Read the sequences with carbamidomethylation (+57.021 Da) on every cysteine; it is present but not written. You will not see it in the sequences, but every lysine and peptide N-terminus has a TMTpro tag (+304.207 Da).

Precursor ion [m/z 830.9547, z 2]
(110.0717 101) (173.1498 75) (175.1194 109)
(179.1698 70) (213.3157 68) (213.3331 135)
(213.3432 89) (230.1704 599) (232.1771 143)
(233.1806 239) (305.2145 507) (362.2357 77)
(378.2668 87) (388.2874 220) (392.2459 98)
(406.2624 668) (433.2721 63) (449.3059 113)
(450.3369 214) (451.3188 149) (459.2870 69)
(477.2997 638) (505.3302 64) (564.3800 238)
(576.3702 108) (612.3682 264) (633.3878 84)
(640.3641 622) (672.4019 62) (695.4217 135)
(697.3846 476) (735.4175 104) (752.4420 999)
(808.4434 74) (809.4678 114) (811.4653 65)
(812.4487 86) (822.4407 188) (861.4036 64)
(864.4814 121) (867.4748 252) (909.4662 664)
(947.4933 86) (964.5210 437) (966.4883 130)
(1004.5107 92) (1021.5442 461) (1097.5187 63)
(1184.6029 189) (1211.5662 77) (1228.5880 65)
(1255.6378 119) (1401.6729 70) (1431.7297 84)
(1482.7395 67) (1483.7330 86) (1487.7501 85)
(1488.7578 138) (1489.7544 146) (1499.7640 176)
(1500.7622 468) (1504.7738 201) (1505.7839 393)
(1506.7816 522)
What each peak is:
ion	m/z
y1	451.3188
y5	867.4748
y6	964.5210
y7	1021.5442
y8	1184.6029
y9	1255.6378
b1	406.2624
b2	477.2997
b3	640.3641
b4	697.3846
y4-H2O	735.4175
y7-NH3	1004.5107
b2-H2O	459.2870
b7-H2O	947.4933
a1	378.2668
a2	449.3059
a3	612.3682
precursor-NH3²⁺	822.4407
tag ion	305.2145
ID: TAYGPNGMNK (99%)
Share of listed intensity explained: 41%
Backbone bonds with an ion: 6 of 9
Protein's organism: Homo sapiens
Precursor neutral mass: 1659.895 Da

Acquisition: Organism(s): Homo sapiens. Sample conditions: material: cells; health: childhood B cell precursor acute lymphoblastic leukemia; extract: soluble protein after heat treatment; fraction: 56. Cleaved with trypsin. The measurements used Q Exactive HF as the mass spectrometer and HCD for fragmentation.